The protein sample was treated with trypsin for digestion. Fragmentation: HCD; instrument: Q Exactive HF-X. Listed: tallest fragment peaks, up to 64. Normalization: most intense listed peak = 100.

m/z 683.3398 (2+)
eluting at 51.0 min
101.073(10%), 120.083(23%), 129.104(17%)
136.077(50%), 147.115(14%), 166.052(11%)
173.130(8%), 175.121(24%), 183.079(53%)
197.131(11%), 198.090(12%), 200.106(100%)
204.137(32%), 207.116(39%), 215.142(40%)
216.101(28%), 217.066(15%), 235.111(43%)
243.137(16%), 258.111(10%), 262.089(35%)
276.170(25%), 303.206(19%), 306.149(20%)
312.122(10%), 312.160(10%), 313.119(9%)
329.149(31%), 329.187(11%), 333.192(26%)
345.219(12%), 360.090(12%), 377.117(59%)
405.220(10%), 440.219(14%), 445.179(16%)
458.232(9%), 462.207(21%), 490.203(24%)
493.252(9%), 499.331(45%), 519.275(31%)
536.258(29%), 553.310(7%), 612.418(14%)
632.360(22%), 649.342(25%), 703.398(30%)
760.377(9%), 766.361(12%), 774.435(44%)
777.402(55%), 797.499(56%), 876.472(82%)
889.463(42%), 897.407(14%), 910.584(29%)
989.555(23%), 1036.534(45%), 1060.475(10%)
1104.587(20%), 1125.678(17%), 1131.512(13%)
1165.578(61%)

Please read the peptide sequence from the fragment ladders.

Since the precursor at m/z 683.3398 has charge 2+, its neutral mass is 1364.665 Da.

Series: y; read from: C-terminus; start: water plus a proton (19.018):
y1 175.121: +156.103 = R
y2 276.170: +101.049 = T
y4 536.258: +260.088 = maybe E + M; order not shown
y5 649.342: +113.084 = L/I
y6 777.402: +128.060 = Q
y7 876.472: +99.070 = V
y8 989.555: +113.083 = L/I
y9 1104.587: +115.032 = D
Step from the final y ion to the whole peptide (MH+): 261.09 = maybe M(+15.99) + N; order not shown

b ladder as read from the N-terminus, with a proton (1.007) as the base:
b2 262.089: +261.082 = maybe M(+15.99) + N; order not shown
b3 377.117: +115.028 = D
b4 490.203: +113.086 = L/I

Reading, N- to C-terminus: <gap 261.082>DLVQL<gap 260.088>TR (unresolved stretches are given as masses). L stands for leucine or isoleucine, which have the same mass.

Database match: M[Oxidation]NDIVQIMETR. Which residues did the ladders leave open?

The gap of 261.082 is M[Oxidation]N, calculated 261.078.
The gap of 260.088 is ME, calculated 260.083.
The peptide's calculated mass is 1364.643 Da.

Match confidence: high
Matched peaks:
Q immonium 101.07
y1+ 175.12
b2-CH4SO+ 198.09
b2+ 262.09
y2+ 276.17
b3-CH4SO+ 313.12
b3-NH3+ 360.09
b3+ 377.12
a4+ 462.21
b4+ 490.20
y4+ 536.26
y5+ 649.34
y6-NH3+ 760.38
y6+ 777.40
y7+ 876.47
y8+ 989.56
y9+ 1104.59